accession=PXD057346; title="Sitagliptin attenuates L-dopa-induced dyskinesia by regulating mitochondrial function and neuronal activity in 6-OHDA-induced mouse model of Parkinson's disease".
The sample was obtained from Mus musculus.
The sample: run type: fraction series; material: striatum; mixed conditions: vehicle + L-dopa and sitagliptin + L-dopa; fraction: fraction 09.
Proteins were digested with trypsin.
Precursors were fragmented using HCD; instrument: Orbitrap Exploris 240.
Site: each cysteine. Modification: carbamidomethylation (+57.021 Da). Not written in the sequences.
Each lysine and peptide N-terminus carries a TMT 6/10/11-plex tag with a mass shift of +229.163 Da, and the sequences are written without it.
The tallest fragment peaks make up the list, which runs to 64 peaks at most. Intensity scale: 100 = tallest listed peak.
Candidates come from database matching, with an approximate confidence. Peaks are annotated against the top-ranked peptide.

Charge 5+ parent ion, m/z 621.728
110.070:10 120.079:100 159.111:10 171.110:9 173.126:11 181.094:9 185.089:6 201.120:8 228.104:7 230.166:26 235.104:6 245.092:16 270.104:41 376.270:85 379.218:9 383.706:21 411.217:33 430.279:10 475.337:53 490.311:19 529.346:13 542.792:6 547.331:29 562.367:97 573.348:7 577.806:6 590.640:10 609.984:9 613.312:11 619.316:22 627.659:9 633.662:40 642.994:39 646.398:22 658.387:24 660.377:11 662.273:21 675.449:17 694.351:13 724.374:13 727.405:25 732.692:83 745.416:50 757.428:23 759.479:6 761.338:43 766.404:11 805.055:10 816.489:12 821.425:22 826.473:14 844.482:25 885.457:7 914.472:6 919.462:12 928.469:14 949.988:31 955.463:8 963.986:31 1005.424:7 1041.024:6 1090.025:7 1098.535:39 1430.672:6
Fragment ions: immonium H 110.070 | immonium F 120.079 | int. SL-CO 173.126 | int. SL 201.120 | whole tag 230.166 | int. FS 235.104 | int. PGD 270.104 | y1+ 376.270 | b4++ 383.706 | y2+ 475.337 | y3+ 562.367 | b8++ 577.806 | y15+++ 613.312 | b14+++ 619.316 | b15+++ 642.994 | y4+ 675.449 | b17+++ 694.351 | y12-H2O++ 724.374 | b18+++ 732.692 | b4+ 766.404 | y15++ 919.462 | b14++ 928.469 | b15++ 963.986 | b17++ 1041.024 | b18-NH3++ 1090.025 | b18++ 1098.535
Sequence: QRHDGAFLIRESESAPGDFSLSVK
Confidence: probable
Theoretical neutral mass: 3103.6456 Da
Backbone bonds with an ion: 11 of 23
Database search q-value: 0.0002
Protein's organism: Mus musculus
Observed mass: 3103.604 Da
Stretches of unproven order: Q1-D4, G5-L8, R10-S14, P16-G17, F19-S20
Probable co-eluting peptide: DSDDVPM(+15.99)VLVGNK (3+, m/z 621.66): y2+ 490.311 | y3+ 547.331 | y4+ 646.398 | b4+ 662.273 | y5+ 759.479 | b5+ 761.338 | b7+ 1005.424